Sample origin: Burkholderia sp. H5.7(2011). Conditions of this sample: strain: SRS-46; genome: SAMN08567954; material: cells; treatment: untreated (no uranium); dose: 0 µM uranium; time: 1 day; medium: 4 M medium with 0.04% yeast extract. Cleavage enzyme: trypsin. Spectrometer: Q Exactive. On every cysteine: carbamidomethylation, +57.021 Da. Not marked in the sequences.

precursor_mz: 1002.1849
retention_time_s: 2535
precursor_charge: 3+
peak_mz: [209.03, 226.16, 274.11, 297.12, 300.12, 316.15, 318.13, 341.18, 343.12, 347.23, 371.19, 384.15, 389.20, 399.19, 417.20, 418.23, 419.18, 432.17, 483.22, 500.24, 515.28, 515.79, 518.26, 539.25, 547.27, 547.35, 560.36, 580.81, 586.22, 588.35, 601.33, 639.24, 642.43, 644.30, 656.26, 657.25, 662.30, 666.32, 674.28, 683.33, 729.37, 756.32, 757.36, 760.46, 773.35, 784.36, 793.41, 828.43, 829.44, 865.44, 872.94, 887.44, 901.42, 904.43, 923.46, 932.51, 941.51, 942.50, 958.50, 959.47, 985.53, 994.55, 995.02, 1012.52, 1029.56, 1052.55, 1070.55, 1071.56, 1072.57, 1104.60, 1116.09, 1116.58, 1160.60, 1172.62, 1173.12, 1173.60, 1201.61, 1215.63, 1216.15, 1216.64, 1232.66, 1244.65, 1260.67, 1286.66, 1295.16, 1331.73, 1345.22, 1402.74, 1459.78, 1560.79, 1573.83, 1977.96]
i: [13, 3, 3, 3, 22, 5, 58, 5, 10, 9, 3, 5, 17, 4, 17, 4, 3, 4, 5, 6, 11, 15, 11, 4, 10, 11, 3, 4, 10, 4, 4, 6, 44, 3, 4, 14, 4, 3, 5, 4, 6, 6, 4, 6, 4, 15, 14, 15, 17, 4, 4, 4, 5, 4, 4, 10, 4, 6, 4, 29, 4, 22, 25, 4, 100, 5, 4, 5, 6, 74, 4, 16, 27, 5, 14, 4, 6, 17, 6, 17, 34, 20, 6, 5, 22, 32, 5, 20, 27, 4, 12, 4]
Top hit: TTDVTGSIELPKDKEMVMPGDNVSITVK
Estimated confidence: fairly high, 90%
Competing matches: none
Molecular formula: C128H218N32O46S2 | Calculated monoisotopic mass: 3003.5144 Da | Share of listed intensity explained: 36% | Bonds covered: 12 of 27 | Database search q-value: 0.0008 | Residues whose order the peaks leave open: T1-D3, I8-E9, L10-V17, G20-D21, N22-V23, S24-I25, T26-K28
Matched peaks: b3-H2O at 300.12 | int(TDV) at 316.15 | b3 at 318.13 | int(PKD) at 341.18 | y3 at 347.23 | int(PGDN) at 384.15 | a4 at 389.20 | b4-H2O at 399.19 | b4 at 417.20 | int(PGDNV) at 483.22 | b5-H2O at 500.24 | y10++ at 515.28 | y10++ 13C at 515.79 | b5 at 518.26 | y5 at 547.35 | y11++ at 580.81 | b7-H2O at 644.30 | b7 at 662.30 | b8-H2O at 757.36 | y7 at 760.46 | y16-H2O++ at 872.94 | b9 at 904.43 | y9 at 932.51 | y18-H2O++ at 985.53 | y10-NH3 at 1012.52 | y10 at 1029.56 | y11 at 1160.60 | y22++ at 1215.63